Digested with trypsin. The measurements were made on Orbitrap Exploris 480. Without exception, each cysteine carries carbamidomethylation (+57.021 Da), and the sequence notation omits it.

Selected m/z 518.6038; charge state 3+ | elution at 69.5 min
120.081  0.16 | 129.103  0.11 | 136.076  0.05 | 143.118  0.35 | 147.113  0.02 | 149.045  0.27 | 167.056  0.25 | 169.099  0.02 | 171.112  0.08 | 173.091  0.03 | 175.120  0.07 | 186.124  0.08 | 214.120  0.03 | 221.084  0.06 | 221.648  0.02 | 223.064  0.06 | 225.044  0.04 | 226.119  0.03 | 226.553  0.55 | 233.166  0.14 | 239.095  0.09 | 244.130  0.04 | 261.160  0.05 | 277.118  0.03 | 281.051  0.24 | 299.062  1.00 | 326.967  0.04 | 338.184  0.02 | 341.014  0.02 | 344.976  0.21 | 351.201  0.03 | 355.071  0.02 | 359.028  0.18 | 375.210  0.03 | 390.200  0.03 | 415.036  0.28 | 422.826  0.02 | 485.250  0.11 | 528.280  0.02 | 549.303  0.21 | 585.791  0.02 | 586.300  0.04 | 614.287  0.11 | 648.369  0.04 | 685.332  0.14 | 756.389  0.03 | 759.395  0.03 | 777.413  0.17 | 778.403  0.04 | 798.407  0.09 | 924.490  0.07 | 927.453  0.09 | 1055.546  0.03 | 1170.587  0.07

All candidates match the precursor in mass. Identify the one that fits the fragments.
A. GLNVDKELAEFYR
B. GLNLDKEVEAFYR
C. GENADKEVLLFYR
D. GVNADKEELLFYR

Select A (GLNVDKELAEFYR). Matches (b and y ions) = 13 for A, 5 for B, 3 for C and 4 for D.

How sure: 0.99
Fragment matches: a2 (143.118) | F immonium (120.081) | y5 (685.332) | y4 (614.287) | y3 (485.250) | y7 (927.453) | y6 (798.407) | b2 (171.112) | y1 (175.120) | y9 (1170.587) | Y immonium (136.076) | y8 (1055.546) | b7 (756.389) | y8²⁺ (528.280) | y9²⁺ (585.791) | y2 (338.184)